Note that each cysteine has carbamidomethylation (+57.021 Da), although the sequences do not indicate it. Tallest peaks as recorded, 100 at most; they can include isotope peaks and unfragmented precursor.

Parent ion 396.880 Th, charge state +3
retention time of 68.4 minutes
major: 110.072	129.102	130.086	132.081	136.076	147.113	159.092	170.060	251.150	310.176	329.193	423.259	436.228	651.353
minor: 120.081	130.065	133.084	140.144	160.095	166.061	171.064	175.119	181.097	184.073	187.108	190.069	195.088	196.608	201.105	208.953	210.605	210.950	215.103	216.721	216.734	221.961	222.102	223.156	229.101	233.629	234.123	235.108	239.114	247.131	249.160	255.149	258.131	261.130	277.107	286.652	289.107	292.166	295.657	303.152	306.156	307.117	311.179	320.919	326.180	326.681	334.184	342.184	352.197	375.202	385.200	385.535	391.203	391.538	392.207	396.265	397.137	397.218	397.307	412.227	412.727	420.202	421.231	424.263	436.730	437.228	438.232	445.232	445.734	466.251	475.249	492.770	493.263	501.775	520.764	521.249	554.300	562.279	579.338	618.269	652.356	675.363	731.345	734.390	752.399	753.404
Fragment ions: 147.11 = y1, 310.18 = y2, 423.26 = y3, 554.30 = y4, 651.35 = y5, 326.18 = y5²⁺, 752.40 = y6, 445.23 = y7²⁺, 501.78 = y8²⁺, 129.10 = y1-H2O, 130.09 = y1-NH3, 292.17 = y2-H2O, 734.39 = y6-H2O, 436.23 = y7-H2O²⁺, 492.77 = y8-H2O²⁺, 493.26 = y8-NH3²⁺, 391.20 = precursor-NH3³⁺, 342.18 = PML internal, 352.20 = LHT internal, 110.07 = Imm-H, 136.08 = Imm-Y, 159.09 = Imm-W, 160.10 = Imm-W 13C, 311.18 = y2 13C, 326.68 = y5²⁺ 13C, 391.54 = precursor-NH3³⁺ 13C, 424.26 = y3 13C, 436.73 = y7-H2O²⁺ 13C, 445.73 = y7²⁺ 13C, 652.36 = y5 13C, 753.40 = y6 13C
Likeliest peptide: WLHTPMLYK, firm
Mods: none | Molecular formula: C58H85N13O12S | Explained intensity: 42% | Cleavages seen: 8 of 8 | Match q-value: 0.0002 | Source protein: C-4 methyl sterol oxidase (A0A0F7ST33) | Protein positions: 163-171 | Neutral mass: 1187.618 Da

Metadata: Organism: Phaffia rhodozyma. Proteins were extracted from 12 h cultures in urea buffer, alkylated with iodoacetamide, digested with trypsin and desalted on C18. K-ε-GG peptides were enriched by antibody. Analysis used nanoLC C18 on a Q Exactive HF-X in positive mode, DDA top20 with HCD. Experimental condition: strain: CBS 6938; genotype: wild type; material: cells; time: 12 h culture; extract: K-ε-GG ubiquitin remnant peptide enrichment. Proteolysis was carried out with trypsin. These are HCD spectra acquired on Q Exactive HF-X.